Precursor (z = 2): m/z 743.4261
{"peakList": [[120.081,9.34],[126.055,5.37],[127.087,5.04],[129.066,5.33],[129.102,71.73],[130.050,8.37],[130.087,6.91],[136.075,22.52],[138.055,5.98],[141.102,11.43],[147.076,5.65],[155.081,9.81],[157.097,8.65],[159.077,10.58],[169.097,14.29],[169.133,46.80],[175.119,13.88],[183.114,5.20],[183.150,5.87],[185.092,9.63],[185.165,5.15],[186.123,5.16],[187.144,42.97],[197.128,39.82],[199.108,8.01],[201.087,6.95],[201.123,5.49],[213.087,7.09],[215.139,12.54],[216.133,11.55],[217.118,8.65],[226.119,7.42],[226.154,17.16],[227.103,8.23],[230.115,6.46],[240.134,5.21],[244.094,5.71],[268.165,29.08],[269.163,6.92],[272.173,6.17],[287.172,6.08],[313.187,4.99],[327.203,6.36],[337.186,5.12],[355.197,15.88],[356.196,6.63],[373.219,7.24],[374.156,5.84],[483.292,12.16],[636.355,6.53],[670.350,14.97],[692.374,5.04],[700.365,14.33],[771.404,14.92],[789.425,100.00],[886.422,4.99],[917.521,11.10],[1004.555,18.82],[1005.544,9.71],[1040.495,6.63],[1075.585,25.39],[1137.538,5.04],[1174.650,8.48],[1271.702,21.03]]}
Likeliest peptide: TLPVASKPAFTPTR [99%]
Elemental formula: C68H112N18O19; Error: +1.7 ppm; Cleavages seen: 9 of 13; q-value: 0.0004; Measured neutral mass: 1484.838 Da; Residues the ladder does not order: T1-L2, A9-T11, P12-T13
Fragment ions: 120.08 imm. F | 175.12 y1+ | 187.14 a2+ | 197.13 b2-H2O+ | 215.14 b2+ | 268.17 int. PVA | 269.16 int. ASK-H2O | 287.17 int. ASK | 313.19 int. SKP | 355.20 int. PVAS | 356.20 y3-NH3+ | 373.22 y3+ | 483.29 int. PVASK | 636.36 y12++ | 692.37 y6+ | 771.40 y7-H2O+ | 789.43 y7+ | 917.52 y8+ | 1004.56 y9+ | 1075.59 y10+ | 1174.65 y11+ | 1271.70 y12+

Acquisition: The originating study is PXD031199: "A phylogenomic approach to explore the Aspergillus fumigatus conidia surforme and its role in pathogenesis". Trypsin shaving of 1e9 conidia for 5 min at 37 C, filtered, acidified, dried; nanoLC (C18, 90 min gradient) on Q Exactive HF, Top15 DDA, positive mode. Sample details: material: conidial surface peptides (trypsin shaving); medium: potato dextrose agar. Proteolysis: trypsin. The instrument used was Q Exactive HF.